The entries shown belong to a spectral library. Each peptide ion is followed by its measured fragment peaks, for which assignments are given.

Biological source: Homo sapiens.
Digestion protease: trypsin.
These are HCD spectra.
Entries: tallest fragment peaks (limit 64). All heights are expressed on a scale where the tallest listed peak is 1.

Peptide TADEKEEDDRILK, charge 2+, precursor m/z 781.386
115.290;0.06
119.829;0.08
129.103;0.26 = y1-H2O
139.392;0.07
147.113;0.13 = y1
173.092;0.20 = b2
175.118;0.09
260.198;0.13 = y2
417.161;0.18 = b4
421.844;0.08
433.924;0.09
529.383;0.18 = y4
573.314;0.13 = y9++
628.825;0.11 = y10-H2O++
637.835;0.64 = y10++
638.327;0.35
644.406;0.52 = y5
651.784;0.26 = b11++
694.337;0.13
695.341;0.65 = y11++
708.332;0.65 = b12++
717.338;0.58
730.856;0.13 = y12++
731.367;0.11
759.314;0.10
762.361;0.09
764.360;0.11
771.371;0.10
772.385;1.00 = parent-H2O++
773.378;0.38
871.414;0.10
888.480;0.18 = y7
889.465;0.11
918.363;0.18 = b8
999.506;0.17 = y8-H2O
1017.526;0.68 = y8
1145.609;0.13 = y9
1389.665;0.13 = y11
Match probability: 0.99

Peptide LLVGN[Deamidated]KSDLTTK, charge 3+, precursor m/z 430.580
101.071;0.04
102.055;0.11
110.071;0.19
116.070;0.04 = y2-NH3++
120.080;0.51
129.102;1.00 = y1-H2O
130.086;0.20 = y1-NH3
136.075;0.27
143.117;0.05
147.112;0.27 = y1
149.044;0.13
157.097;0.05
157.132;0.05
158.091;0.05
167.054;0.08
173.070;0.04
173.128;0.08
175.118;0.23
183.112;0.04
185.164;0.13
186.122;0.09
197.128;0.05
198.122;0.06
199.106;0.07
199.179;0.42 = a2
201.122;0.05
207.112;0.08
208.952;0.13
210.949;0.07
211.118;0.07
226.118;0.08
227.102;0.06
227.175;0.10 = b2
228.144;0.04
244.127;0.08
248.159;0.12 = y2
249.159;0.05
267.107;0.04
283.137;0.04
288.201;0.04
301.149;0.04 = internal GN[Deamidated]K
341.017;0.04
342.017;0.08
343.995;0.04
344.974;0.08
349.206;0.05 = y3
359.026;0.17
360.026;0.39
361.024;0.29
393.223;0.04
396.723;0.05 = y7++
428.261;0.07
442.275;0.07
454.236;0.05 = y8++
462.290;0.06 = y4
470.269;0.23
482.746;0.08 = y9++
566.325;0.07
577.320;0.04 = y5
583.351;0.05
664.347;0.23 = y6
717.338;0.05
792.440;0.06 = y7
964.490;0.09 = y9
Match probability: 0.90

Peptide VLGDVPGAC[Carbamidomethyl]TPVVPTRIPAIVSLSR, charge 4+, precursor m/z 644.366
102.055;0.07
120.081;0.33
129.102;0.09
133.043;0.12 = C(cam) immonium
136.076;0.22
155.081;0.08
169.133;0.17
185.165;0.33 = a2
197.129;0.18
200.139;0.14
203.118;0.09
213.160;0.19 = b2
226.119;0.08 = internal PGA
228.134;0.09
251.122;0.07
286.140;0.07 = internal LGD
295.141;0.07
385.208;0.14 = b4
386.149;0.06 = internal PGAC[Carbamidomethyl]
401.223;0.13
405.212;0.08
428.212;0.08
456.286;0.07
462.266;0.10 = y4
484.277;0.12 = b5
535.666;0.09 = y15+++
561.337;0.06 = y5
571.329;0.07
601.261;0.10
616.044;0.10
616.291;0.15
616.543;0.10
624.801;0.40
630.320;0.08
630.823;0.86
634.310;0.09
634.810;0.32
638.353;0.07 = b7
655.401;0.83 = y12++
661.393;0.08
661.725;0.11
666.265;0.27
690.317;0.06
697.730;0.16 = y20+++
704.935;0.35 = y13++
709.388;0.06 = b8
730.912;0.06
749.492;0.07
754.473;0.12 = y14++
754.971;0.13 = y14++ isotope
778.413;0.06
782.384;0.09
788.705;0.06
789.037;0.09
802.996;1.00 = y15++
806.001;0.07
830.372;0.08
853.529;0.12
970.459;0.06 = b10
998.063;0.07
998.551;0.06 = b20-H2O++
1046.089;0.07 = y20++
1047.615;0.06
1104.466;0.23
Match probability: 0.99

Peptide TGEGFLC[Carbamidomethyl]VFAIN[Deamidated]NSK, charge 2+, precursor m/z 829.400
102.055;0.20 = E immonium
110.072;0.36
120.081;1.00 = F immonium
129.102;0.58 = y1-H2O
130.065;0.06
130.086;0.16 = y1-NH3
131.081;0.10 = a2
133.043;0.16 = C(cam) immonium
136.076;0.39
141.066;0.06 = b2-H2O
143.118;0.50
147.113;0.31 = y1
155.081;0.06
157.133;0.06
159.076;0.41 = b2
159.091;0.11
169.097;0.06
169.133;0.10
175.119;0.24
177.102;0.11 = internal GF-CO
187.071;0.33 = internal GE
197.128;0.12
200.140;0.12
201.123;0.15
205.096;0.12 = internal GF
209.139;0.06
216.134;0.13 = y2-H2O
230.077;0.06 = internal N[Deamidated]N
232.112;0.14 = internal C[Carbamidomethyl]V-CO
233.165;0.05
234.146;0.26 = y2
235.144;0.07
237.134;0.16
240.134;0.13
244.092;0.23 = internal GEG
247.144;0.06 = internal VF
258.145;0.06
260.106;0.13 = internal C[Carbamidomethyl]V
261.123;0.15
274.122;0.11 = internal LC[Carbamidomethyl]
282.181;0.06
302.150;0.06
318.181;0.13 = internal GFL
327.129;0.06 = b4-H2O
331.161;0.11 = y3-NH3
334.140;0.06 = internal EGF
348.188;0.40 = y3
363.166;0.06
387.199;0.11
390.167;0.15
407.177;0.19 = internal C[Carbamidomethyl]VF
446.195;0.19 = y4-NH3
463.215;0.80 = y4
474.199;0.12 = b5-H2O
478.212;0.12 = internal GFLC[Carbamidomethyl]
492.212;0.06 = b5
576.303;0.22 = y5
577.299;0.10
587.281;0.06 = b6-H2O
647.339;0.26 = y6
794.401;0.19 = y7
849.381;0.15
893.482;0.08 = y8
1053.508;0.14 = y9
Match probability: 0.95

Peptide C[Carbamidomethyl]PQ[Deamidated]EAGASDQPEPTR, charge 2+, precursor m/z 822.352
101.071;0.78 = Q immonium
102.055;0.11 = E immonium
115.087;0.10
115.316;0.08
126.054;0.09
129.094;0.07
129.102;0.63
136.077;0.09
138.055;0.32
142.625;0.08
170.442;0.08
175.119;0.17 = y1
177.241;0.11
177.518;0.07
204.087;0.08
213.068;0.08
226.119;0.37 = internal QP
231.080;0.42
239.064;0.12
241.063;0.14
258.108;0.18 = internal EAG
259.075;0.19
312.118;0.13
320.192;0.08
336.777;0.09
338.184;0.10
355.159;0.15 = internal QPE
356.196;0.09 = y3-NH3
369.122;0.53 = b3-H2O
373.219;0.64 = y3
387.083;0.08
387.133;0.30 = b3
498.166;0.10 = b4-H2O
516.173;0.45 = b4
599.312;0.53 = y5
668.256;0.10
681.172;0.13
684.319;0.13
684.809;0.14 = y13-H2O++
686.587;0.10
707.360;0.12
710.347;0.16 = y6-NH3
712.897;0.11
720.805;0.30
727.372;0.72 = y6
739.924;0.10
750.531;0.10
778.683;0.13
799.943;0.10
813.672;0.11
837.452;0.10
842.391;0.09 = y7
929.423;0.51 = y8
1000.471;0.37 = y9
1057.484;1.00 = y10
1128.534;1.00 = y11
1130.522;0.12
1257.549;0.33 = y12
1536.151;0.12
Match probability: 0.99

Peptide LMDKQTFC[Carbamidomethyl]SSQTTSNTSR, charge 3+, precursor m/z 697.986
101.071;0.11 = Q immonium
102.055;0.06
120.081;0.37 = F immonium
129.102;0.12
130.050;0.03
133.043;0.18 = C(cam) immonium
136.062;0.06
137.116;0.03
147.076;0.08
157.060;0.05
169.134;0.30
175.119;0.09 = y1
185.092;0.06
209.104;0.06
216.098;0.07 = internal SQ
217.137;0.43 = a2
221.129;0.06
244.129;0.09 = internal DK
245.132;0.11 = b2
248.070;0.06 = internal C[Carbamidomethyl]S
262.151;0.07 = y2
308.107;0.05 = internal FC[Carbamidomethyl]
360.158;0.06 = b3
363.197;0.07 = y3
365.677;0.05
418.721;0.05
419.222;0.07
438.710;0.10 = y8-H2O++
473.238;0.05 = internal DKQT
477.244;0.16 = y4
488.254;0.03 = b4
547.246;0.05 = y5-NH3
564.274;0.40 = y5
587.344;0.05
616.315;0.09 = b5
665.320;0.72 = y6
692.312;0.08 = parent-NH3+++
717.362;0.13 = b6
730.345;0.03
748.355;0.06 = y7-H2O
749.343;0.03 = y7-NH3
766.368;1.00 = y7
864.425;0.19 = b7
867.400;0.03
876.409;0.08 = y8-H2O
877.405;0.15 = y8-NH3
894.427;0.36 = y8
915.403;0.06 = y16-H2O++
915.900;0.07 = b16++
924.414;0.11 = y16++
963.451;0.04 = y9-H2O
964.442;0.09 = y9-NH3
981.456;0.26 = y9
982.447;0.14
989.928;0.05 = y17++
1024.449;0.12 = b8
1032.458;0.06
1050.475;0.07 = y10-H2O
1051.457;0.07 = y10-NH3
1068.494;0.23 = y10
1090.583;0.06
1198.527;0.03 = b10
1228.518;0.08 = y11
1248.540;0.05
Match probability: 0.99